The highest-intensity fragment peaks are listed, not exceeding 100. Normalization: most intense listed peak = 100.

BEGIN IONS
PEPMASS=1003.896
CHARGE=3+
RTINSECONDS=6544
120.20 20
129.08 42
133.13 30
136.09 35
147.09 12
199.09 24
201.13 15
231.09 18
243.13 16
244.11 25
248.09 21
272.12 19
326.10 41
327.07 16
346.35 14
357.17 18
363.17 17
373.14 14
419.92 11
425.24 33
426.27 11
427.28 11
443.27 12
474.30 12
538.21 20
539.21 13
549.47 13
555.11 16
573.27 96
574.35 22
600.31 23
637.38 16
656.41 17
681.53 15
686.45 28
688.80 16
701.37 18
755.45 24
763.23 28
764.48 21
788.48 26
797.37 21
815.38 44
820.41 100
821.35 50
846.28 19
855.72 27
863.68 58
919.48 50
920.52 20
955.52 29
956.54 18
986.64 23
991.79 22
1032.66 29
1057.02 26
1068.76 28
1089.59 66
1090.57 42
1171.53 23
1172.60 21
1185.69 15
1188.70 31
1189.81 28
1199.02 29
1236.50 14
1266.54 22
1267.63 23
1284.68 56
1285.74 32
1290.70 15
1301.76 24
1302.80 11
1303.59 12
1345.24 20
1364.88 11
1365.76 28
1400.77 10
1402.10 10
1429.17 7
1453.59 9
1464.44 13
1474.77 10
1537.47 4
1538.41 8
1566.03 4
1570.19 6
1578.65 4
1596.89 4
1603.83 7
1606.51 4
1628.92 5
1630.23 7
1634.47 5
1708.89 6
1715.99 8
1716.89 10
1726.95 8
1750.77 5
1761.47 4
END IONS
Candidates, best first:
* KEVVEAVTVVETPPMVIVGIVGYVQTPR (prob. 0.99)
Modified residues: none
Explained intensity: 42%
Cleavages seen: 16 of 27
Order taken from the database: K1-V3, V4-A6, T8-V9, V10-T12, P14-M15, G22-Y23, V24-Q25, P27-R28
Fragment matches: 272.12 (y2), 373.14 (y3), 600.31 (y5), 820.41 (y7), 919.48 (y8), 1032.66 (y9), 1089.59 (y10), 1188.70 (y11), 1301.76 (y12), 1400.77 (y13), 1628.92 (y15), 815.38 (y15 2+), 863.68 (y16 2+), 357.17 (b3), 656.41 (b6), 755.45 (b7), 955.52 (b9), 1284.68 (b12), 1708.89 (b16), 1068.76 (y20-H2O 2+), 1267.63 (b12-NH3), 136.09 (immonium Y), 821.35 (y7 iso1), 920.52 (y8 iso1), 956.54 (b9 iso1), 1090.57 (y10 iso1), 1189.81 (y11 iso1), 1285.74 (b12 iso1), 1302.80 (y12 iso1)

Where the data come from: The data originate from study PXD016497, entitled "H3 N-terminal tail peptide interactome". Sample from Xenopus laevis. Enzyme: trypsin. Fragmentation was carried out by HCD, with Orbitrap Fusion as the instrument. Fragment masses are of low resolution, good to about 0.5 m/z.